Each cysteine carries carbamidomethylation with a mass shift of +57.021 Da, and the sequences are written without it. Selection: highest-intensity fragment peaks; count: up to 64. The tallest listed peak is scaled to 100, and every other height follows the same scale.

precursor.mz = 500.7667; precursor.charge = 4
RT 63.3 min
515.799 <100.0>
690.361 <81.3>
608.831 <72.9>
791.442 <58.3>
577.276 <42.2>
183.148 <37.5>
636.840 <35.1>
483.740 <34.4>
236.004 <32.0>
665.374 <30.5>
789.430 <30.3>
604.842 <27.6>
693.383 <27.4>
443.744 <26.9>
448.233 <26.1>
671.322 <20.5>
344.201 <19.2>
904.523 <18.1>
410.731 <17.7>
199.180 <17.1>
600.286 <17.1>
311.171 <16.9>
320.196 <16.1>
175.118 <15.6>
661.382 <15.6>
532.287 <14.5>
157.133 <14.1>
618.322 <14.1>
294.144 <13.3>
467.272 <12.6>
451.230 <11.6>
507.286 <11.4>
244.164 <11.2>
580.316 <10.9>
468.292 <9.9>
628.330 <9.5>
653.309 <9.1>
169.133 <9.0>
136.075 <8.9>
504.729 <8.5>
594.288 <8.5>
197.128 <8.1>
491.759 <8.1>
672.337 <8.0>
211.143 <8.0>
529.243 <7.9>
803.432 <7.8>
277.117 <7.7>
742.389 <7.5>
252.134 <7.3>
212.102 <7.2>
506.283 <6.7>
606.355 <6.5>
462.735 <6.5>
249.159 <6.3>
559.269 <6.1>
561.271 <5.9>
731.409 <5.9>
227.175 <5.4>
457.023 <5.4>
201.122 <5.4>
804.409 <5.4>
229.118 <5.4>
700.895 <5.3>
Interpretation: TPAVCAALGEPISARPHPR
Conf.: 99%
Other possibilities: nothing close
Mass error: -2.2 ppm | Matched intensity: 32% | Bonds covered: 10 of 18 | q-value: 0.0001 | Protein: Carotenoid cleavage oxygenase (Rv0654, P9WPR5) | Species: Mycobacterium tuberculosis | Precursor neutral mass: 1999.038 Da | Stretches of unproven order: T1-C5, S13-R15, P16-P18
Annotated peaks:
175.12 y1
252.13 b3-18
344.20 y9(3+)
410.73 y7(2+)
467.27 y8(2+)
506.28 y4
507.29 y9-17(2+)
515.80 y9(2+)
529.24 b5
580.32 y10(2+)
600.29 b6
608.83 y11(2+)
653.31 b7-18
665.37 y12(2+)
671.32 b7
700.90 y13(2+)
803.43 y7-17

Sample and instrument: The sample originates from Mycobacterium tuberculosis H37Rv. Proteins were subjected to digestion with trypsin. Measured on Orbitrap Eclipse.